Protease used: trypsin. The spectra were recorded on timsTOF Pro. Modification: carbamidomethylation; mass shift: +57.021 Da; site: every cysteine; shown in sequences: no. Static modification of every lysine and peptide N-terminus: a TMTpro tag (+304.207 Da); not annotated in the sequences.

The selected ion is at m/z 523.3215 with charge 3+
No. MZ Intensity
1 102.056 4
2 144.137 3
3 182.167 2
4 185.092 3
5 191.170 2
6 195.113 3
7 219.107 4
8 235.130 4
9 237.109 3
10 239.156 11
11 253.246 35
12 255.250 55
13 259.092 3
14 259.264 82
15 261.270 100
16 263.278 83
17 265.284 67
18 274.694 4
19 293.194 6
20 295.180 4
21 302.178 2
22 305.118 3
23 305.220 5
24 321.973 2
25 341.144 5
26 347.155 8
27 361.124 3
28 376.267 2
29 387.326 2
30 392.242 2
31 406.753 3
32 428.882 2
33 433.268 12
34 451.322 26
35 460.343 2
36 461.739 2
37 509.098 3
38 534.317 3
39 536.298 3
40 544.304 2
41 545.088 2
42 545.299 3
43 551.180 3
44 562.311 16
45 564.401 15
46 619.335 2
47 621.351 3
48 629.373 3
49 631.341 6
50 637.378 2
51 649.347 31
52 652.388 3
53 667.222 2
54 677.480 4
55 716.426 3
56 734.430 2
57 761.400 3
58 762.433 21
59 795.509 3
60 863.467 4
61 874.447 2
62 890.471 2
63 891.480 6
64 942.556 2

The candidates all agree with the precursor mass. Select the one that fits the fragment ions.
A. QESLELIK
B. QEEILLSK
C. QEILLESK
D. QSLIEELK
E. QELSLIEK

Candidate A: QESLELIK. The counts of b and y ions that match are 8 for A, 3 for B, 3 for C, 3 for D and 4 for E.

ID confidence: high
Annotation: 102.056 [E immonium], 433.268 [b1+], 451.322 [y1+], 534.317 [a2+], 544.304 [b2-H2O+], 545.299 [b2-NH3+], 562.311 [b2+], 564.401 [y2+], 621.351 [a3+], 631.341 [b3-H2O+], 649.347 [b3+], 677.480 [y3+], 734.430 [a4+], 762.433 [b4+], 874.447 [b5-NH3+], 891.480 [b5+]